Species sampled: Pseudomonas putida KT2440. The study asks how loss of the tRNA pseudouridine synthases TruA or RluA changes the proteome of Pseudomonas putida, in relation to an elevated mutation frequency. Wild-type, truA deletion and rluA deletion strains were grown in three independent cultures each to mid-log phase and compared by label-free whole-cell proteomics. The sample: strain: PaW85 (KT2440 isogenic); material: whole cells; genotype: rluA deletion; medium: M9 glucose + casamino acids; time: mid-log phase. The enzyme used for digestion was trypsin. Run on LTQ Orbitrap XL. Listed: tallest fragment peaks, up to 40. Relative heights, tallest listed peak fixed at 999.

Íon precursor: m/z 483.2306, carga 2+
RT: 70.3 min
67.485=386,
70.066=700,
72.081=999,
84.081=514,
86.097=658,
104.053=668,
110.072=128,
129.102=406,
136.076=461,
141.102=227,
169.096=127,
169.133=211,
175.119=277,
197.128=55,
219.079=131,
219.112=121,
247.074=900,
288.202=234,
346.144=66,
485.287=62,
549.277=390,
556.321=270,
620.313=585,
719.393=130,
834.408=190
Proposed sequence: MDVAAM[Oxidation]VGR (99%)
Monoisotopic mass: 964.4470 Da; Share of listed intensity explained: 52%; Bonds covered: 5 of 8; Observed mass: 964.447 Da
Interpreted peaks:
immonium V	72.081
immonium M	104.053
y1	175.119
a2	219.079
b2	247.074
b3	346.144
y5	549.277
y6-CH4SO	556.321
y6	620.313
y7	719.393
y8	834.408